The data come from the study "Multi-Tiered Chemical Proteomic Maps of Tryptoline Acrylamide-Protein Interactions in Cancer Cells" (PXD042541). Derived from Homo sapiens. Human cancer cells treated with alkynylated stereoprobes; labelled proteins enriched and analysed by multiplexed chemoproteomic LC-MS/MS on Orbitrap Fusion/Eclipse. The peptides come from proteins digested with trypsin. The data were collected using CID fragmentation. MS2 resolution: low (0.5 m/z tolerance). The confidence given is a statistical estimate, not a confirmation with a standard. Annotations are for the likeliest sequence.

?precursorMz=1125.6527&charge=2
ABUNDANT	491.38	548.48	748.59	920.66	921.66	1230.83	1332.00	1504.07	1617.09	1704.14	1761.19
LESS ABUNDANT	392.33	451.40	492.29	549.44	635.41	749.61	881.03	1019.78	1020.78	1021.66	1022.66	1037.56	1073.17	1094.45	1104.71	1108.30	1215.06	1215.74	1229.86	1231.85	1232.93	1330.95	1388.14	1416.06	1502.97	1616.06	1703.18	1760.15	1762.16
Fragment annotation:
451.40  y1
548.48  y2
635.41  y3
748.59  y4
920.66  y6
1019.78  y7
1229.86  y9
1760.15  y15
392.33  b1
491.38  b2
1021.66  b8
1330.95  b11
1502.97  b13
1616.06  b14
492.29  b2 13C
549.44  y2 13C
749.61  y4 13C
921.66  y6 13C
Putative peptide: (tmtpro)-SVPGTTSSPLVGDISPK(tmtpro), probability 0.99
Elemental formula: C87[13C]14H170N20[15N]4O32
Theoretical neutral mass: 2249.2764 Da
Mass error: +6.4 ppm
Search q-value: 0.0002
Species: Homo sapiens
Neutral mass: 2249.291 Da
Order not fixed by the main ion series: P3-S8, P9-L10, G12-D13